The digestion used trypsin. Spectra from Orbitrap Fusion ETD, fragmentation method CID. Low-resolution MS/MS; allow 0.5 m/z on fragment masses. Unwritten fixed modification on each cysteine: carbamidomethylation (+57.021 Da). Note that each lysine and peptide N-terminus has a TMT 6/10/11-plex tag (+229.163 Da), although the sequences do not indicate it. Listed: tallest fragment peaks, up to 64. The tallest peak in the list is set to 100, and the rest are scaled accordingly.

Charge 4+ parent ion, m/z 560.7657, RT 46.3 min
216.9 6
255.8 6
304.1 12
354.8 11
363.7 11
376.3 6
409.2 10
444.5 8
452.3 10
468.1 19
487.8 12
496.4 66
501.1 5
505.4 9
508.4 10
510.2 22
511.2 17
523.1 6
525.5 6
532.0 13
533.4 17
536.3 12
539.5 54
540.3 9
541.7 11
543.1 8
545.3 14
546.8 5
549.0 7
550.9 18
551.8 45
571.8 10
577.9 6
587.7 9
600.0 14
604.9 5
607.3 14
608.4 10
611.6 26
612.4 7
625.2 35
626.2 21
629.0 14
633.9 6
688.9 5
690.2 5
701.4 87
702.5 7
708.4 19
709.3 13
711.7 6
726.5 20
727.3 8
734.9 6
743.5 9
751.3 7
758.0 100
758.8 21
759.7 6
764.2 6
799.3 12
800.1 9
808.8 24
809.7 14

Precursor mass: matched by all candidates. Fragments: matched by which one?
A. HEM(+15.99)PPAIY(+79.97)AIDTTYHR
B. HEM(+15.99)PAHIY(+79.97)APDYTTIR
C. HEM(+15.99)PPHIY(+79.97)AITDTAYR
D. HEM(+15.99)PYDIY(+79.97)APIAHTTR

Answer: C
Counting the matched b and y ions gives 10 for A, 7 for B, 23 for C and 9 for D.

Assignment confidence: probable, 95%
Assignments:
409.2 → y(3) +AYR
510.2 → y(4) +T
255.8 → y(4)^2
625.2 → y(5) +D
726.5 → y(6) +T
633.9 → y(10)^2
496.4 → b(2) +HE
487.8 → b(6)^2
701.4 → b(9)^2 +IY(+79.97)A
758.0 → b(10)^2 +I
808.8 → b(11)^2 +T
539.5 → b(11)^3
607.3 → y(5)-H2O
708.4 → y(6)-H2O
799.3 → y(13)^2 or b(11)-H2O^2
727.3 → y(6)+i